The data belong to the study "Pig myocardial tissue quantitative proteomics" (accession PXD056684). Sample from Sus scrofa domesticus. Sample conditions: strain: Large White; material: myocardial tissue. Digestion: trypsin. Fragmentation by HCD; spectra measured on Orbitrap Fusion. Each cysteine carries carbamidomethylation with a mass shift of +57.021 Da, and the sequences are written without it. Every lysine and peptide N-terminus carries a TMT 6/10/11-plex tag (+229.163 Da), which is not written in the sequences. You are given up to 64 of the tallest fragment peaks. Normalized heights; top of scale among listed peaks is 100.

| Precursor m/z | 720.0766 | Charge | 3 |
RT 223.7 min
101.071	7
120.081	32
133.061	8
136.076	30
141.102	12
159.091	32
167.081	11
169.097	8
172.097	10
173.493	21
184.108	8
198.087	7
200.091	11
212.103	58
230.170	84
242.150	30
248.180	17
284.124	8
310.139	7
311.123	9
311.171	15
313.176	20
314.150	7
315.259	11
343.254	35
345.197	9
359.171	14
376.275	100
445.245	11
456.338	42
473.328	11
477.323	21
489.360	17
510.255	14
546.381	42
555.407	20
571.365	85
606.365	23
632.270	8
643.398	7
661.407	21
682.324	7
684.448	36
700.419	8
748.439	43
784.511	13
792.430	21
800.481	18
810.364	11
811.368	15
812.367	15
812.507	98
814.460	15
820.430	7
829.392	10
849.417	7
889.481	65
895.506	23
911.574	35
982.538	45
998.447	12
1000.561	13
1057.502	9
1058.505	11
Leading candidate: LLDIQVPNFPADETK - almost certain
Matched intensity: 59%; Cleavages seen: 11 of 14; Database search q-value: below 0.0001; Precursor neutral mass: 2157.208 Da; Stretches of unproven order: P7-F9, A11-D12
Peak assignments: 101.07 -> immonium Q; 120.08 -> immonium F; 141.10 -> internal PA-CO; 169.10 -> internal PA; 184.11 -> internal PN-CO; 212.10 -> internal PN; 230.17 -> whole tag; 242.15 -> internal IQ; 284.12 -> internal PAD; 311.17 -> internal VPN; 315.26 -> a1; 343.25 -> b1; 359.17 -> internal PNF; 376.28 -> y1; 445.25 -> y6(2+); 456.34 -> b2; 477.32 -> y2; 571.37 -> b3; 606.37 -> y3; 684.45 -> b4; 784.51 -> a5; 792.43 -> y5; 812.51 -> b5; 889.48 -> y6; 911.57 -> b6